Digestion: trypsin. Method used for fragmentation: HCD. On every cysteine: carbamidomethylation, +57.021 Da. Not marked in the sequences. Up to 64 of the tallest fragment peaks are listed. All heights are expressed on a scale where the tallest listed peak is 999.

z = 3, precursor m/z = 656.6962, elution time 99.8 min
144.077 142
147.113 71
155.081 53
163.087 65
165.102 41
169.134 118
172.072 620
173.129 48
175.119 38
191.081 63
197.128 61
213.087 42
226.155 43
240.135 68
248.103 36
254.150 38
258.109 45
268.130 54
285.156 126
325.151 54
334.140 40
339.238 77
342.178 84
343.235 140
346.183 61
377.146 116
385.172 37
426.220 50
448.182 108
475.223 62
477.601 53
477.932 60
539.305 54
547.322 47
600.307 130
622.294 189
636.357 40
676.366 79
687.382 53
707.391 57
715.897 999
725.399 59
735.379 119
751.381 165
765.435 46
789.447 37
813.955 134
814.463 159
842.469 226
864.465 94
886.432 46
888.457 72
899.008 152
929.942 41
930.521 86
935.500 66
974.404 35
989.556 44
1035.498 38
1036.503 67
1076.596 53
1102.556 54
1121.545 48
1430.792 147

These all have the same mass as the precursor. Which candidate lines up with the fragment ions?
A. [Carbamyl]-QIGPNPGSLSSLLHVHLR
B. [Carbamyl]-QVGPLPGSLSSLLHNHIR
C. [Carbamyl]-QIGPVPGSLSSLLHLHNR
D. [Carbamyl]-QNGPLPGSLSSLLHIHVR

Answer: C
b and y ion matches: 8 for A, 10 for B, 16 for C and 3 for D.

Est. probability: 0.99
Peak annotations: a1 at 144.077 | int. GP at 155.081 | int. PV-CO at 169.134 | b1 at 172.072 | y1 at 175.119 | int. PV at 197.128 | int. GPV at 254.150 | b2-NH3 at 268.130 | b2 at 285.156 | b3-NH3 at 325.151 | b3 at 342.178 | y3 at 426.220 | y4 at 539.305 | y5 at 676.366 | y13-NH3²⁺ at 707.391 | y13²⁺ at 715.897 | y14²⁺ at 765.435 | y6 at 789.447 | y15²⁺ at 813.955 | y15²⁺+i at 814.463 | y16²⁺ at 842.469 | y17²⁺ at 899.008 | y8 at 989.556 | y9 at 1076.596 | y13 at 1430.792